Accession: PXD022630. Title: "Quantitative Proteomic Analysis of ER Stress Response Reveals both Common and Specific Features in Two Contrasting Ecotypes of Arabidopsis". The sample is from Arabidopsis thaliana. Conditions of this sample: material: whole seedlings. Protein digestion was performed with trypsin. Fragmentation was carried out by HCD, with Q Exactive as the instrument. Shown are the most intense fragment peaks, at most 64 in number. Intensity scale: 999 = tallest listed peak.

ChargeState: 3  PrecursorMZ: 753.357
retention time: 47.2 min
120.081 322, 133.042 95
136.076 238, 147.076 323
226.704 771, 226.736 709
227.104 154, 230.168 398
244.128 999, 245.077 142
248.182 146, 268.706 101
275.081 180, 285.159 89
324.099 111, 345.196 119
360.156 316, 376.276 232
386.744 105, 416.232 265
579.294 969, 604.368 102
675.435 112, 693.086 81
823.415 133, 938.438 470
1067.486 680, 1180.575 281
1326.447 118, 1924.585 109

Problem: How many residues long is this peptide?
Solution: Number of residues: 17.

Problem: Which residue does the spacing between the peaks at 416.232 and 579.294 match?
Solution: A residue mass of 163.063, that of tyrosine (Y), matches the observed gap of 163.062.

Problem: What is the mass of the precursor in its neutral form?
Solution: In daltons, 2257.049, from (m/z − 1.00728) × 3.

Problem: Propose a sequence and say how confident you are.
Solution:
- (tmt)-DAYPFDEIIYC(cam)NIGNPQ, 99%

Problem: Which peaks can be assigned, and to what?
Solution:
m/z 120.081: imm(F)
m/z 133.042: imm(C(cam))
m/z 136.076: imm(Y)
m/z 147.076: y1
m/z 227.104: y2-17
m/z 230.168: cleaved tag
m/z 244.128: y2
m/z 245.077: int. DE
m/z 275.081: int. C(cam)N
m/z 285.159: int. NIG
m/z 324.099: int. YC(cam)
m/z 345.196: b1
m/z 360.156: int. PFD
m/z 416.232: b2
m/z 579.294: b3
m/z 823.415: b5
m/z 938.438: b6
m/z 1067.486: b7
m/z 1180.575: b8

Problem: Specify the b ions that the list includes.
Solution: b1, b2, b3, b5, b6, b7 and b8.

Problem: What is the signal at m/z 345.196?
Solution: m/z 345.196 is assigned as b1, that is, the first residue (D), charge 1+.

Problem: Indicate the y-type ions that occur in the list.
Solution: y1 and y2.